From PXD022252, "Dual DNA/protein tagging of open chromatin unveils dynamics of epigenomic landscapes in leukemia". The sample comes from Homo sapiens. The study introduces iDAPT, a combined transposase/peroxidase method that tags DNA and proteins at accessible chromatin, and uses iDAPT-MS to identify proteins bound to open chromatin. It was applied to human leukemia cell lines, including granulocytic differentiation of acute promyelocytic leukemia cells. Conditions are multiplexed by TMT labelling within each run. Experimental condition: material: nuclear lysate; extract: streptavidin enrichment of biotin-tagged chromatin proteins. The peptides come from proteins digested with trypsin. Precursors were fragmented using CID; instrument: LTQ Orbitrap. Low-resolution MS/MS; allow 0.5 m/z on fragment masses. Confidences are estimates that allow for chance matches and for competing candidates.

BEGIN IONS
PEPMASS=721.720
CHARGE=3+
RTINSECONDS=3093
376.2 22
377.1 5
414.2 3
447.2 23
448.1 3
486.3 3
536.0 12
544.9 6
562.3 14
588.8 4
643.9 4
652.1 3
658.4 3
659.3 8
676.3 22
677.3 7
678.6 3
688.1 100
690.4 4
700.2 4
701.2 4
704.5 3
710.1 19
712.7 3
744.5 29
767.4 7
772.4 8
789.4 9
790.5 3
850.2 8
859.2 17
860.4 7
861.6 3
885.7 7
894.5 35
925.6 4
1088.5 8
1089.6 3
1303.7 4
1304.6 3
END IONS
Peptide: [TMT6plex]-VFYQGTYSQALNDAK[TMT6plex] (0.99)
Chemical formula: C93[13C]8H153N21[15N]2O29; Share of listed intensity explained: 83%; Cleavages seen: 9 of 14; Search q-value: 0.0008; Organism: Homo sapiens; Observed mass: 2162.138 Da
Peak identities: y1 = 376.2 | y1 isotope = 377.1 | y2 = 447.2 | y2 isotope = 448.1 | b7-H2O^2+ = 536.0 | b7^2+ = 544.9 | y3 = 562.3 | y4-H2O = 658.4 | y4-NH3 = 659.3 | y4 = 676.3 | y4 isotope = 677.3 | b10^2+ = 688.1 | b11^2+ = 744.5 | b4 = 767.4 | y5-NH3 = 772.4 | y5 = 789.4 | y5 isotope = 790.5 | b13-H2O^2+ = 850.2 | b13^2+ = 859.2 | b14^2+ = 894.5 | b6 = 925.6 | b7 = 1088.5 | b7 isotope = 1089.6 | b9 = 1303.7 | b9 isotope = 1304.6